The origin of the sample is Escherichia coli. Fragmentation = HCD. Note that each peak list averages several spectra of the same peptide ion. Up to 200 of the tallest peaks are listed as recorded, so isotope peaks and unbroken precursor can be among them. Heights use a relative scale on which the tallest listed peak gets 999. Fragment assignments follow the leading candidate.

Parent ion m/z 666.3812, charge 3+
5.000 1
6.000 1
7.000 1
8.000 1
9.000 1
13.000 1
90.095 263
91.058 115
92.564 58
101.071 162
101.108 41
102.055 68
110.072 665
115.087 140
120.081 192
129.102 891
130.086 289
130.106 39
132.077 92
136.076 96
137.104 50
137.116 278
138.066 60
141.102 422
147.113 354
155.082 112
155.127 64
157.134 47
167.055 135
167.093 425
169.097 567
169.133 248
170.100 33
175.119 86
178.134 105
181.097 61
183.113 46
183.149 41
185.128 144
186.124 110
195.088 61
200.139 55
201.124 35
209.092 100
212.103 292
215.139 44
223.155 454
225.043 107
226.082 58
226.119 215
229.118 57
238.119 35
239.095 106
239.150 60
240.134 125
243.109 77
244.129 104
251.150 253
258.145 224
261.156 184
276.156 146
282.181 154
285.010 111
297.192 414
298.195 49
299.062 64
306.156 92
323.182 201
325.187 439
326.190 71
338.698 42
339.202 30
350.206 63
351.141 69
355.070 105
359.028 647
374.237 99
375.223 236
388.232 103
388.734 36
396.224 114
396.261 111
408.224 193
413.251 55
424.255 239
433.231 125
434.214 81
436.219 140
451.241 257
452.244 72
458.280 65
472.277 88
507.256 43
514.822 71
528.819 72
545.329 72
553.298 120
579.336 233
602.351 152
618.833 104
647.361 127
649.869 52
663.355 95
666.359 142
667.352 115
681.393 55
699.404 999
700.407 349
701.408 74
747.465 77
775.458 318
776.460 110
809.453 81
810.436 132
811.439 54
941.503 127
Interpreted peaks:
699.404 y7
129.102 y1-H2O
110.072 H immonium
325.187 int. PGGI
147.113 y1
700.407 y7 isotope
775.458 b6
212.103 int. PGG
130.086 y1-NH3
451.241 b3
424.255 int. PGGIV
375.223 y3
579.336 b4
258.145 y2-H2O
323.182 b2
101.071 Q immonium
282.181 int. PAL
602.351 y6
276.156 y2
810.436 y8-NH3
941.503 y9
433.231 b3-H2O
553.298 int. PGGIVE
396.224 int. PALN
776.460 b6 isotope
388.232 b6++
306.156 b2-NH3
472.277 b8++
434.214 b3-NH3
809.453 y8-H2O
747.465 a6
701.408 y7 2nd isotope
545.329 y5
528.819 b9++
452.244 b3 isotope
326.190 int. PGGI isotope
102.055 E immonium
350.206 y7++
681.393 y7-H2O
811.439 y8-NH3 isotope
649.869 b11++
338.698 b5++
101.108 a1
130.106 y1-H2O isotope
388.734 b6++ isotope
339.202 b5++ isotope
Matches:
- KH[Carbamidomethyl]QKPVPALNQPGGIVEK: 0.40
- [Carbamidomethyl]-KHQKPVPALNQPGGIVEK: 0.30
- K[Carbamidomethyl]HQKPVPALNQPGGIVEK: 0.25